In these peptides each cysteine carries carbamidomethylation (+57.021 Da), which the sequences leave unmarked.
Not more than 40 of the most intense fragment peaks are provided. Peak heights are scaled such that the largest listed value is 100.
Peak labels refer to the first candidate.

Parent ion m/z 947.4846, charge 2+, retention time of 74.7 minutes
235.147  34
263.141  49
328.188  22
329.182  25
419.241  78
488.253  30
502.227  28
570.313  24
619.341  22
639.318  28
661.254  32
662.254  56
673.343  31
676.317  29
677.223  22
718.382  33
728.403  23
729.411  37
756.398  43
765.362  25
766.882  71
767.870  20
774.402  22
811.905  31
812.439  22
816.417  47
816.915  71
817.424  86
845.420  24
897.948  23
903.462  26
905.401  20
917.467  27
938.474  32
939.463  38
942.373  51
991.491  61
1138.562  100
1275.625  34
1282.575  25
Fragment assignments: y3 = 419.241; y8 = 991.491; y9 = 1138.562; y10 = 1275.625; y13++ = 766.882; y14++ = 816.417; y15++ = 897.948; b2 = 263.141; b6 = 619.341; b7 = 756.398; b8 = 903.462; b5-H2O = 488.253; a2 = 235.147; prec-H2O++ = 938.474; NIT internal = 329.182; y14++ iso1 = 816.915
Peptide call: VYVGSLHFNITEDMLR
Confidence: 90%
PTMs: none; Calculated mass: 1892.9455 Da; Share of listed intensity explained: 50%; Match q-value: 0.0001; Order not shown by the fragments: G4-L6, N9-D13, M14-R16

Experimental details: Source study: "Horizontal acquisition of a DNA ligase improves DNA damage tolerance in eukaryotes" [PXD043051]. The sample under study is from Adineta vaga. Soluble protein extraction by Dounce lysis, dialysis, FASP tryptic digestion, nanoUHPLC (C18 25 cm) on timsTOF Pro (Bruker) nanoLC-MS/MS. The sample: material: whole animal soluble protein extract. The digesting enzyme was trypsin. What were the spectra measured on? timsTOF Pro.